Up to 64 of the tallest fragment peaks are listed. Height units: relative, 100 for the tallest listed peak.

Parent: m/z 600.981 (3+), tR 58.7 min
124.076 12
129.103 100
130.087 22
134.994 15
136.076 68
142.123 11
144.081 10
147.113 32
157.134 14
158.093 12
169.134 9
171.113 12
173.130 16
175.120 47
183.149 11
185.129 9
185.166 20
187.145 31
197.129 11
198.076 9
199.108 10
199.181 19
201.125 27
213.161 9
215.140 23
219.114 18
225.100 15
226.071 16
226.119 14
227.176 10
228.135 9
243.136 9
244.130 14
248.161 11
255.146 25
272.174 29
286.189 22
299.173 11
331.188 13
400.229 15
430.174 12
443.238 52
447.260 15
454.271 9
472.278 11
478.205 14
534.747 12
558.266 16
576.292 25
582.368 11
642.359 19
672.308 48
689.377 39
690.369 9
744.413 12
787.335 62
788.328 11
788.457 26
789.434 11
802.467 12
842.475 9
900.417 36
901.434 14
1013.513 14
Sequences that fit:
1) FDKNAIVIIDNDGNPR (99%)
Modified residues: none
Chemical formula: C78H125N23O26
Bond coverage: 8 of 15
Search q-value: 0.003
Protein match: Large ribosomal subunit protein uL14 (rplN, Q1Q147)
Residues: 79-94
Precursor neutral mass: 1799.921 Da
Stretches of unproven order: F1-V7, G13-N14
Assignments:
124.076 12 unknown
129.103 100 unknown
130.087 22 unknown
134.994 15 unknown
136.076 68 unknown
142.123 11 unknown
144.081 10 unknown
147.113 32 unknown
157.134 14 unknown
158.093 12 y1-NH3
169.134 9 unknown
171.113 12 unknown
173.130 16 unknown
175.120 47 y1
183.149 11 unknown
185.129 9 unknown
185.166 20 unknown
187.145 31 unknown
197.129 11 unknown
198.076 9 unknown
199.108 10 unknown
199.181 19 unknown
201.125 27 unknown
213.161 9 unknown
215.140 23 unknown
219.114 18 unknown
225.100 15 unknown
226.071 16 unknown
226.119 14 unknown
227.176 10 unknown
228.135 9 unknown
243.136 9 unknown
244.130 14 unknown
248.161 11 unknown
255.146 25 y2-NH3
272.174 29 y2
286.189 22 unknown
299.173 11 internal NAI
331.188 13 unknown
400.229 15 unknown
430.174 12 unknown
443.238 52 y4
447.260 15 unknown
454.271 9 unknown
472.278 11 unknown
478.205 14 unknown
534.747 12 unknown
558.266 16 y5
576.292 25 unknown
582.368 11 unknown
642.359 19 unknown
672.308 48 y6
689.377 39 unknown
690.369 9 unknown
744.413 12 unknown
787.335 62 y7
788.328 11 unknown
788.457 26 unknown
789.434 11 unknown
802.467 12 unknown
842.475 9 unknown
900.417 36 y8
901.434 14 unknown
1013.513 14 y9

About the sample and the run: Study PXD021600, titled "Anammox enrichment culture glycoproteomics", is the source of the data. Organisms in this study: Candidatus Kuenenia stuttgartensis and Candidatus Brocadia sapporoensis. Recorded for this sample: material: enrichment culture biomass. The protease used was trypsin. MS instrument: Q Exactive | fragmentation: HCD.